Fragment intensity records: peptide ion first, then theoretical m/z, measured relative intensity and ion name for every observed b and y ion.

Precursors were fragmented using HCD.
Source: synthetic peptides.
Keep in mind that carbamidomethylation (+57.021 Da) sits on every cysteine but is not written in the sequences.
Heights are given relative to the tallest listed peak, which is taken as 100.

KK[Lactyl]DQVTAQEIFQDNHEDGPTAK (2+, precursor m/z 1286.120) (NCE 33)
1900.87 : 10 y17; 1799.82 : 13 y16; 1600.72 : 22 y14; 1471.68 : 16 y13; 1358.60 : 35 y12;
1213.64 : 12 b10; 1211.53 : 12 y11; 1100.56 : 16 b9; 1083.47 : 21 y10; 971.52 : 18 b8;
968.44 : 34 y9; 854.40 : 18 y8; 843.46 : 19 b7; 772.42 : 18 b6; 717.34 : 18 y7;
671.37 : 27 b5; 588.30 : 30 y6; 572.30 : 12 b4; 473.27 : 100 y5; 444.25 : 28 b3;
329.22 : 22 b2

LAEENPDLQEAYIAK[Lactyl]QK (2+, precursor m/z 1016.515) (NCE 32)
1847.90 : 3 y15; 1718.86 : 2 y14; 1589.82 : 6 y13; 1475.77 : 100 y12; 1378.72 : 8 y11;
1263.69 : 6 y10; 1210.56 : 2 b11; 1150.61 : 17 y9; 1022.55 : 32 y8; 1010.48 : 7 b9;
893.51 : 36 y7; 882.42 : 8 b8; 822.47 : 16 y6; 769.34 : 3 b7; 738.39 : 13 y12^2;
689.86 : 7 y11^2; 659.41 : 17 y5; 557.26 : 32 b5; 546.32 : 45 y4; 475.29 : 28 y3;
443.21 : 10 b4; 314.17 : 26 b3; 275.17 : 16 y2; 185.13 : 39 b2; 147.11 : 8 y1

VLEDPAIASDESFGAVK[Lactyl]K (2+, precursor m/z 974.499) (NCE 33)
1491.77 : 22 y14; 1210.59 : 86 y11; 1140.54 : 96 b11; 1139.56 : 62 y10; 1052.53 : 18 y9;
808.46 : 37 y7; 738.40 : 15 b7; 625.32 : 27 b6; 574.36 : 27 y5; 517.33 : 14 y4;
457.23 : 33 b4; 446.30 : 22 y3; 347.23 : 83 y2; 342.20 : 18 b3; 213.16 : 100 b2;
147.11 : 40 y1

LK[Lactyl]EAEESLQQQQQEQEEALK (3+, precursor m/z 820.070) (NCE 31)
1612.78 : 2 b13; 1486.71 : 4 y12; 1358.65 : 20 y11; 1356.66 : 1 b11; 1230.60 : 32 y10;
1228.61 : 4 b10; 1102.54 : 51 y9; 1100.55 : 11 b9; 1008.48 : 1 y17^2; 999.97 : 3 b16^2;
974.48 : 68 y8; 972.49 : 25 b8; 859.40 : 49 b7; 846.42 : 79 y7; 843.92 : 1 y14^2;
772.37 : 26 b6; 743.86 : 2 y12^2; 717.38 : 23 y6; 679.83 : 8 y11^2; 678.84 : 5 b11^2;
643.33 : 41 b5; 614.81 : 12 b10^2; 589.32 : 39 y5; 550.78 : 6 b9^2; 514.29 : 38 b4;
486.75 : 14 b8^2; 460.28 : 35 y4; 443.25 : 63 b3; 430.21 : 15 b7^2; 386.69 : 6 b6^2;
331.23 : 52 y3; 322.17 : 5 b5^2; 314.21 : 100 b2; 260.20 : 38 y2; 147.11 : 90 y1

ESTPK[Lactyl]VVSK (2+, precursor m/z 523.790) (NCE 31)
917.53 : 5 y8; 900.47 : 4 b8; 830.50 : 14 y7; 729.45 : 100 y6; 632.40 : 27 y5;
459.27 : 1 y8^2; 432.28 : 17 y4; 415.75 : 26 y7^2; 407.22 : 5 b7^2; 365.23 : 76 y6^2;
333.21 : 25 y3; 316.70 : 2 y5^2; 234.14 : 39 y2; 217.08 : 7 b2; 147.11 : 33 y1

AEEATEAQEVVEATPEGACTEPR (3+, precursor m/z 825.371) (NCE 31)
1684.75 : 1 b16; 1416.64 : 1 y13; 1317.57 : 4 y12; 1286.57 : 1 b12; 1188.53 : 6 y11;
1157.53 : 3 b11; 1117.49 : 13 y10; 1058.46 : 16 b10; 1016.45 : 100 y9; 959.40 : 19 b9;
922.43 : 1 y17^2; 919.39 : 3 y8; 830.35 : 10 b8; 790.35 : 28 y7; 733.33 : 5 y6;
702.29 : 9 b7; 662.29 : 7 y5; 659.29 : 1 y12^2; 631.26 : 5 b6; 559.25 : 10 y10^2;
508.73 : 35 y9^2; 460.20 : 8 y8^2; 401.21 : 7 y3; 401.17 : 14 b4; 395.68 : 1 y7^2;
331.65 : 1 y5^2; 272.17 : 29 y2; 201.09 : 36 b2; 175.12 : 12 y1

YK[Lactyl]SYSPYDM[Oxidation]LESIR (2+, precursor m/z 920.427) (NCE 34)
1389.64 : 8 y11; 1226.57 : 15 y10; 1139.54 : 40 y9; 617.36 : 8 y5; 451.22 : 32 b3;
375.24 : 18 y3; 364.19 : 42 b2; 288.20 : 12 y2; 175.12 : 100 y1

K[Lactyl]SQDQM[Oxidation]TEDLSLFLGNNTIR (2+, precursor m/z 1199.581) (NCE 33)
1362.74 : 47 y12; 1134.63 : 65 y10; 1047.59 : 45 y9; 934.51 : 88 y8; 787.44 : 61 y7;
674.36 : 91 y6; 531.24 : 42 b4; 288.20 : 23 y2; 288.16 : 32 b2; 175.12 : 100 y1

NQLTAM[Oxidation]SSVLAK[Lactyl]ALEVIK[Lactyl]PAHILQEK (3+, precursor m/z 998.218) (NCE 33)
1932.12 : 9 y16; 1861.08 : 6 y15; 1660.96 : 17 y14; 1589.93 : 17 y13; 1476.84 : 20 y12;
1347.80 : 17 y11; 1248.73 : 30 y10; 1135.65 : 38 y9; 1132.57 : 9 b11; 966.56 : 6 y16^2;
948.45 : 4 b9; 935.53 : 100 y8; 838.48 : 4 y7; 830.99 : 4 y14^2; 767.44 : 14 y6;
738.92 : 5 y12^2; 702.36 : 3 b13^2; 675.31 : 4 b6; 666.85 : 4 b12^2; 630.38 : 7 y5;
568.33 : 5 y9^2; 528.28 : 3 b5; 517.30 : 13 y4; 468.27 : 6 y8^2; 457.24 : 10 b4;
404.21 : 3 y3; 356.19 : 43 b3; 276.16 : 4 y2; 243.11 : 97 b2; 147.11 : 7 y1

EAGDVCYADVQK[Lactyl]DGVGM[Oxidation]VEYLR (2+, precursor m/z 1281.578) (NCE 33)
1767.86 : 18 y15; 1482.73 : 51 y12; 1354.67 : 51 y11; 1154.55 : 52 y10; 1039.52 : 96 y9;
884.43 : 56 y15^2; 883.43 : 88 y7; 679.38 : 45 y5; 580.31 : 64 y4; 472.20 : 39 b5;
451.27 : 100 y3; 373.14 : 73 b4; 288.20 : 57 y2; 175.12 : 82 y1